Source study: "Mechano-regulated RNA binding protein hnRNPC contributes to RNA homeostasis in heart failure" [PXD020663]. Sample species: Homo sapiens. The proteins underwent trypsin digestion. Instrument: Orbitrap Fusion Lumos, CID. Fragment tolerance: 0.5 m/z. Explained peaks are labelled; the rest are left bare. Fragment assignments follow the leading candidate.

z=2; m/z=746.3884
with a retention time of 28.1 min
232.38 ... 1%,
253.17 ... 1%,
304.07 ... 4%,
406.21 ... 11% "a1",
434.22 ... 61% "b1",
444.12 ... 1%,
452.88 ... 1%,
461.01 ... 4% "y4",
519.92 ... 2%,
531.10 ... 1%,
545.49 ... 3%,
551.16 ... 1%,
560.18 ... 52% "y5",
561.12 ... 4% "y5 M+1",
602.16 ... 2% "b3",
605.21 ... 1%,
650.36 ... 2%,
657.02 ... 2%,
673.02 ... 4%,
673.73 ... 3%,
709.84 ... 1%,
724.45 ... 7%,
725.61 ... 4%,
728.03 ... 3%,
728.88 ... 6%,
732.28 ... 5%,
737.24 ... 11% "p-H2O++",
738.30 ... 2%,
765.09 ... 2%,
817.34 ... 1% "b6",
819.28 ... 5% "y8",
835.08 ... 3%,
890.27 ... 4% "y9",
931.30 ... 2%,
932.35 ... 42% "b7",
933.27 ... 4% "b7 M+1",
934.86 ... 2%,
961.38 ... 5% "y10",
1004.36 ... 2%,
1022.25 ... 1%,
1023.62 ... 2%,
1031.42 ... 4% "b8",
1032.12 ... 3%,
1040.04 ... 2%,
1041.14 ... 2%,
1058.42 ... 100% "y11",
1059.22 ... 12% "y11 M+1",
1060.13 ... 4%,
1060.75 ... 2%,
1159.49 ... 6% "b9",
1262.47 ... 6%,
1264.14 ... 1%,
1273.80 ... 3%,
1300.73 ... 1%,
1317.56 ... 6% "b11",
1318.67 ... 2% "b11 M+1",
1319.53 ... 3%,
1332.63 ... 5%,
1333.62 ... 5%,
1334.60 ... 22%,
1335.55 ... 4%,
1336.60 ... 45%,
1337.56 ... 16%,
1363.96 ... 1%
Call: [+304.2071]-EPAASGDVQGTR - confident
Modified residues: a TMTpro tag on the N-terminus
Chemical formula: C55[13C]7H103N17[15N]2O23
Precursor error: -1.8 ppm
Intensity explained: 63%
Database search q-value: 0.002
Protein: Xin actin-binding repeat-containing protein 1 (XIRP1, Q702N8)
Precursor neutral mass: 1490.762 Da